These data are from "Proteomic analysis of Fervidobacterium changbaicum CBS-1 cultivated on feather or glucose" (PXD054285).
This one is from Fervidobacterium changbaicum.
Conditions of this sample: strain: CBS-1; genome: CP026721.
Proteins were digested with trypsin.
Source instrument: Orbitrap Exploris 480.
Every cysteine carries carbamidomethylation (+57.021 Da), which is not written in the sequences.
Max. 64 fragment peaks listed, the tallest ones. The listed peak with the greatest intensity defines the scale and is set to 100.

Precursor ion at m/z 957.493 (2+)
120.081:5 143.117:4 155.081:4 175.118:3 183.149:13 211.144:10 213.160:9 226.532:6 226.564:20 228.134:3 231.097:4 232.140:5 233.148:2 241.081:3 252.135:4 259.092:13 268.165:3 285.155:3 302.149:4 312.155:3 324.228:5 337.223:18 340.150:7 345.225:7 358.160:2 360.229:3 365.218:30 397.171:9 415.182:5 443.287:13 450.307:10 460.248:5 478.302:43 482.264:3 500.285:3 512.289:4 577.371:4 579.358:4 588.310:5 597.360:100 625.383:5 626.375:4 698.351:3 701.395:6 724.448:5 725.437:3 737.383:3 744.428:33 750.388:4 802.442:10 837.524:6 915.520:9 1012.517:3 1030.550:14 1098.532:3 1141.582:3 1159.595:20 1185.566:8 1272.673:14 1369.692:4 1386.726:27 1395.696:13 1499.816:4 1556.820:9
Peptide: EEVGINLEDLTLQDLGR (high)
Calculated monoisotopic mass: 1912.9742 Da | Protein's organism: Fervidobacterium changbaicum | Observed mass: 1912.971 Da
What each peak is:
mz,ion
175.118,y1
231.097,a2
232.140,y2
241.081,b2-H2O
259.092,b2
285.155,internal-GIN
340.150,b3-H2O
345.225,y3
358.160,b3
397.171,b4-H2O
415.182,b4
460.248,y4
588.310,y5
701.395,y6
737.383,b7-H2O
802.442,y7
915.520,y8
1030.550,y9
1141.582,y10-H2O
1159.595,y10
1272.673,y11
1369.692,y12-NH3
1386.726,y12
1499.816,y13
1556.820,y14